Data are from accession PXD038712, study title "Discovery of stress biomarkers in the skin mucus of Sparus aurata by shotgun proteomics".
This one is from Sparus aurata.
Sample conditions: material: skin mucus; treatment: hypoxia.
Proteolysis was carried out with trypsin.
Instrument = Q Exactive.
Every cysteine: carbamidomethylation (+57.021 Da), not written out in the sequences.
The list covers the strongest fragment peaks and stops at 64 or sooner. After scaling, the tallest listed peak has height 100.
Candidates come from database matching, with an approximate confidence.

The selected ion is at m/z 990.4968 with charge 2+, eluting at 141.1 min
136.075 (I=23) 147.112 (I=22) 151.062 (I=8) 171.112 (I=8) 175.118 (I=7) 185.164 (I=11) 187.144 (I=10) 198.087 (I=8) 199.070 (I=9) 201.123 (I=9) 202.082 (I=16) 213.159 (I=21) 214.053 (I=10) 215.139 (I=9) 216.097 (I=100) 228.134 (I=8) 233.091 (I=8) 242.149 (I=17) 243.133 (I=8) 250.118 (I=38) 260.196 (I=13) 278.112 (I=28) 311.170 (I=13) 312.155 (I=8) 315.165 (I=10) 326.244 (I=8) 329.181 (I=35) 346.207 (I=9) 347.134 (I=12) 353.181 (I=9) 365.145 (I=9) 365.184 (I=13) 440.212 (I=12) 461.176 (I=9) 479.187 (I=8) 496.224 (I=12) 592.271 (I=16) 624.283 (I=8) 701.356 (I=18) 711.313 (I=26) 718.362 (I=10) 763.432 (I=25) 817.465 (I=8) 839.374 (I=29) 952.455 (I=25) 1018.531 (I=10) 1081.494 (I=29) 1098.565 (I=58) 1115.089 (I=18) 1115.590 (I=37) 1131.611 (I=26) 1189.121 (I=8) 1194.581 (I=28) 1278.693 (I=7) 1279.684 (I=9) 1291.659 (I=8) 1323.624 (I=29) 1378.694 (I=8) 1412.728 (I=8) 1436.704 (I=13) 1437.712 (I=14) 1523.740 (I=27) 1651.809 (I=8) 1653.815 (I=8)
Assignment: SQLQSLEIELQSQMSMK [almost certain, 99%]
Chemical formula: C82H142N22O30S2 | Mass error: +4.4 ppm | Backbone bonds with an ion: 14 of 16 | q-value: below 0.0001 | Organism: Sparus aurata | Order not shown by the fragments: S1-Q2, S15-M16
Annotation:
* 147.11 = y1
* 365.18 = y3
* 496.22 = y4
* 624.28 = y5
* 711.31 = y6
* 839.37 = y7
* 952.46 = y8
* 1081.49 = y9
* 1194.58 = y10
* 1323.62 = y11
* 1436.70 = y12
* 1523.74 = y13
* 1651.81 = y14
* 216.10 = b2
* 329.18 = b3
* 198.09 = b2-H2O
* 199.07 = b2-NH3
* 311.17 = b3-H2O
* 312.16 = b3-NH3
* 440.21 = b4-NH3
* 201.12 = int(SL)
* 215.14 = int(LE-CO)
* 242.15 = int(QL)
* 243.13 = int(LE)
* 347.13 = int(SQM)
* 1437.71 = y12+i